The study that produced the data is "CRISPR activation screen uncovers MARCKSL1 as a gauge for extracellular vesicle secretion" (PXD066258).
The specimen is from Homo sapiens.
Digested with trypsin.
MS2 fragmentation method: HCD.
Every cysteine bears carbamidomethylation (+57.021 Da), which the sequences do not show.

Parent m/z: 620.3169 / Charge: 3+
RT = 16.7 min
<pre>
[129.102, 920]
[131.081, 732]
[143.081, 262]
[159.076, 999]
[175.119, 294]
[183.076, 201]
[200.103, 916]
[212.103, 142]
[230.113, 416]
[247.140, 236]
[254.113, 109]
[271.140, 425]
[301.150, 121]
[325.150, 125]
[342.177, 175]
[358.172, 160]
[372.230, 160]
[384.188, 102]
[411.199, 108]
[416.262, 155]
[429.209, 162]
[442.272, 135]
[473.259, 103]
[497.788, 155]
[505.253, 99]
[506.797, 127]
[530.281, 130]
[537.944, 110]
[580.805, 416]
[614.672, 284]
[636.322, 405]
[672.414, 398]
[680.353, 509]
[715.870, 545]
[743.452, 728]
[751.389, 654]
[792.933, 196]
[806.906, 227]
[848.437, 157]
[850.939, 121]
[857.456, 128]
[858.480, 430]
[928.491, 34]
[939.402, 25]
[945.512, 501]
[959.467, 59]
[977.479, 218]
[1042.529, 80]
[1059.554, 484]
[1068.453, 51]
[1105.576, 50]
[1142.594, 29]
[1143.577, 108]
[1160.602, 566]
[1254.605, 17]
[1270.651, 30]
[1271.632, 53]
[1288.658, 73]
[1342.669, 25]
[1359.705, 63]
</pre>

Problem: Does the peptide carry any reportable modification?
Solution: Yes, namely deamidation on N12.

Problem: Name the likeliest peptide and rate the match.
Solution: SAAQAAAQTNSN(+0.98)AAGKQLR
Certainty: confident

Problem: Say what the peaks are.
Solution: 131.08: a2, 143.08: AA internal, 159.08: b2, 175.12: y1, 200.10: AQ internal, 212.10: b3-H2O, 230.11: b3, 271.14: AAQ internal, 301.15: AQT internal, 342.18: AAQA internal, 358.17: b4, 372.23: y7^2+, 411.20: b5-H2O, 416.26: y3, 429.21: b5, 473.26: y9^2+, 530.28: y10^2+, 580.81: y11^2+, 636.32: y12-NH3^2+, 672.41: y6, 680.35: y13^2+, 715.87: y14^2+, 743.45: y7, 751.39: y15^2+, 806.91: y16-NH3^2+, 850.94: y17^2+, 858.48: y8, 928.49: y9-NH3, 945.51: y9, 1042.53: y10-NH3, 1059.55: y10, 1142.59: y11-H2O, 1143.58: y11-NH3, 1160.60: y11, 1270.65: y12-H2O, 1271.63: y12-NH3, 1288.66: y12, 1342.67: y13-NH3, 1359.71: y13

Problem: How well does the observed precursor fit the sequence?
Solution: The error is -0.2 ppm, given a calculated m/z of 620.3170.

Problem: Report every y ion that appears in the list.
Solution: y1, y3, y6, y7, y8, y9, y10, y11, y12, y13, y14, y15 and y17.

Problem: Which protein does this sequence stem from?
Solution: SERPINE1 mRNA-binding protein 1 (SERBP1, Q8NC51), residues 53 to 71.

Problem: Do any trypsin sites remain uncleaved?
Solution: Missed after K16; count 1.